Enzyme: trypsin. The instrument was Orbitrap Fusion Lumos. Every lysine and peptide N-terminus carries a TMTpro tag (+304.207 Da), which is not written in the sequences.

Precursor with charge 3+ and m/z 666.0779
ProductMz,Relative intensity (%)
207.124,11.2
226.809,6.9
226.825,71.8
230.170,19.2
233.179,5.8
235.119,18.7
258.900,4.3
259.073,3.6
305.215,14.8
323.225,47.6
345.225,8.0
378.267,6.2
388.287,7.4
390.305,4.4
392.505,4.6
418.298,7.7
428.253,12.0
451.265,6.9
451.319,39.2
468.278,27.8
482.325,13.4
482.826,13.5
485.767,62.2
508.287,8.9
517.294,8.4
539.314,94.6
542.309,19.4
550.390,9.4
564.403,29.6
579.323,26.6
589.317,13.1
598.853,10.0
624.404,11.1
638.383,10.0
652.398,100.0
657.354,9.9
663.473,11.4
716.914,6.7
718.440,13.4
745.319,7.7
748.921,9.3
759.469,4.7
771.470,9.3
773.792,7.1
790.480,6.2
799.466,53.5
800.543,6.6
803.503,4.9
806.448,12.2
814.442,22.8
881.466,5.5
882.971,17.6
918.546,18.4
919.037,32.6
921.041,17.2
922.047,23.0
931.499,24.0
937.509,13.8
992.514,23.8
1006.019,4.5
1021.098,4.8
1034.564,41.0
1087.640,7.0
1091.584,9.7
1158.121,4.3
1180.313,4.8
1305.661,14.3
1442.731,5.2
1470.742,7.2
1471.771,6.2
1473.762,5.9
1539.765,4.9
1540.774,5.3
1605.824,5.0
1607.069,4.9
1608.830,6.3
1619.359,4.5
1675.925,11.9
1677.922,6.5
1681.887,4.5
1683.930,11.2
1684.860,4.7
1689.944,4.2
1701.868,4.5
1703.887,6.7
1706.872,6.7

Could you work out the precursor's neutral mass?
Result 1995.212 Da; calc: (m/z − 1.00728) × 3.

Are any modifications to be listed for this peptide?
No, nothing to report.

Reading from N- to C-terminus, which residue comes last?
Lysine [K].

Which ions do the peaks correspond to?
ion	m/z
y1	451.319
y2	564.403
y3	663.473
b5	718.440
b6²⁺	428.253
b7²⁺	485.767
b8²⁺	542.309
b9²⁺	598.853
b11²⁺	716.914
a1	378.267
cleaved tag	305.215

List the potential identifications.
1) TGAALHDILHVLK, 99%

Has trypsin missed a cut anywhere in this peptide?
There are none.